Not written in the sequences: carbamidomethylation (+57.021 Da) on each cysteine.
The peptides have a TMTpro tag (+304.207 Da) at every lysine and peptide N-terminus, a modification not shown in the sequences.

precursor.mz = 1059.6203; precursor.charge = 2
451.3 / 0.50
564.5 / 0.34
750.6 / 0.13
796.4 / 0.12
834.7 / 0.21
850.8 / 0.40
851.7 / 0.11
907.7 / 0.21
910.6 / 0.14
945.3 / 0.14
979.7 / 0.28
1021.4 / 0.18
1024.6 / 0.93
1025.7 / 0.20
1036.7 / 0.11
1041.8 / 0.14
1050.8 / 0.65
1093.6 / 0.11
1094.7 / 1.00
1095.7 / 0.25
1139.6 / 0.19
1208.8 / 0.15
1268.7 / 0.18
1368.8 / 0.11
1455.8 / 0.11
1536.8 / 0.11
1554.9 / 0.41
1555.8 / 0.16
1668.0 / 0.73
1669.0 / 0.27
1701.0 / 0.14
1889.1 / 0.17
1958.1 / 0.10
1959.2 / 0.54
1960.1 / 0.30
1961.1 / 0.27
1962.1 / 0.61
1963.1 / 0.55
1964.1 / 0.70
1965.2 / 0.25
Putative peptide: LKEDNCSVLK [almost certain, 99%]
Mods: only the fixed ones; Molecular formula: C74[13C]21H163N17[15N]6O27S; Calculated monoisotopic mass: 2117.2336 Da; Mass error: -3.6 ppm; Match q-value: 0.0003; Protein match: Golgin subfamily B member 1 (GOLGB1, Q14789); Position in protein: 2228-2237; Order not fixed by the main ion series: none
Assigned peaks:
y_1+ 451.3
y_2+ 564.5
y_4+ 750.6
b_9++ 834.7
b_2+ 850.8
b_2+ 13C 851.7
y_5+ 910.6
b_3+ 979.7
y_6+ 1024.6
y_6+ 13C 1025.7
precursor-H2O++ 1050.8
b_4+ 1094.7
b_4+ 13C 1095.7
y_7+ 1139.6
b_5+ 1208.8
y_8+ 1268.7
b_6+ 1368.8
b_7+ 1455.8
b_8-H2O+ 1536.8
b_8+ 1554.9
b_8+ 13C 1555.8
b_9+ 1668.0
b_9+ 13C 1669.0
y_9+ 1701.0

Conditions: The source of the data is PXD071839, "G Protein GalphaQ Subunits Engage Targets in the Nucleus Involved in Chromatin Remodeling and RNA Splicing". Taxon: Homo sapiens. Peptides were generated by digestion with trypsin. These are CID spectra acquired on Orbitrap Fusion. Low-resolution MS/MS; allow 0.5 m/z on fragment masses.